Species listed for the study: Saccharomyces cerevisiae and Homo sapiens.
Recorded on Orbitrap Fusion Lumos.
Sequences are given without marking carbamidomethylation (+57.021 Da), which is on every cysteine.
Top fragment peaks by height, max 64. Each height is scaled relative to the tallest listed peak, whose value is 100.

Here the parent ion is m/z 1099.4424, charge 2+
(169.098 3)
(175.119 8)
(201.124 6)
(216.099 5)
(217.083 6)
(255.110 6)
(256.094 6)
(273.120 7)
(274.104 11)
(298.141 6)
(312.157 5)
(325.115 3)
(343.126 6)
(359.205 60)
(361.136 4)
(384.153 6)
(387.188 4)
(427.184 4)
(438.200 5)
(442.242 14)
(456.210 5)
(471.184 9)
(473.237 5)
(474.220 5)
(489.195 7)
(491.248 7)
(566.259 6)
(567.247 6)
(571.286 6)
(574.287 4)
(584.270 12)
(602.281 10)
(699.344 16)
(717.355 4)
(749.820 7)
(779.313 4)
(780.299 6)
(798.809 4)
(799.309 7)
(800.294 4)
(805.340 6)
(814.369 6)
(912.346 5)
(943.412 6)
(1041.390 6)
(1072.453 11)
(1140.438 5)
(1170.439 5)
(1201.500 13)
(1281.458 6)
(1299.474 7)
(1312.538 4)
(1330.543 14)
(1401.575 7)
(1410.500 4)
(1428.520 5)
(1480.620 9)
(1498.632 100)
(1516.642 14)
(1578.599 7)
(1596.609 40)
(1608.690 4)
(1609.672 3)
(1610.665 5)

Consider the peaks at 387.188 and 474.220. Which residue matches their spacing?
Gap of 87.032 observed, consistent with residue mass 87.032 for serine (S).

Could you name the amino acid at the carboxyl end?
R = arginine.

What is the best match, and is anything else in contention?
LSEGSQPAEEEEDQET(+79.97)PSR
Assignment confidence: 98%

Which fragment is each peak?
y13-H3PO4 at 1498.632, y3 at 359.205, y13 at 1596.609, y4-H3PO4 at 442.242, y11-H3PO4 at 1330.543, y10-H3PO4 at 1201.500, b6-H2O at 584.270, int. SEG at 274.104, y9-H3PO4 at 1072.453, b6 at 602.281, y1 at 175.119, y13-H2O at 1578.599, y13-H3PO4²⁺ at 749.820, y13²⁺ 13C at 799.309, y10 at 1299.474, int. GSQ at 273.120, b13 at 1401.575, y7-H3PO4 at 814.369, y5-H3PO4 at 571.286, y10-H2O at 1281.458, int. GSQ-H2O at 255.110, b2 at 201.124, y8 at 1041.390, int. PAE at 298.141, y6-NH3 at 780.299, y8-H3PO4 at 943.412, int. SEG-H2O at 256.094, int. SE at 217.083, int. SQ at 216.099, y7 at 912.346, b3-H2O at 312.157, b5-H2O at 456.210, y11 at 1428.520, y9 at 1170.439, b5 at 474.220, y6-H2O at 779.313, y13²⁺ at 798.809, int. SEGS at 361.136, int. PAEE at 427.184, a6 at 574.287, y11-H2O at 1410.500, b4 at 387.188, int. PA at 169.098

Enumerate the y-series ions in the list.
y1, y3, y7, y8, y9, y10, y11 and y13.

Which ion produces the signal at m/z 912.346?
The signal at m/z 912.346 corresponds to y7, namely the last 7 residues (DQETPSR), charge 1+.

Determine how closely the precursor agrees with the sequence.
Theoretical m/z = 1099.4421, thus error = +0.3 ppm.

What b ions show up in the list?
b2, b4, b5, b6 and b13.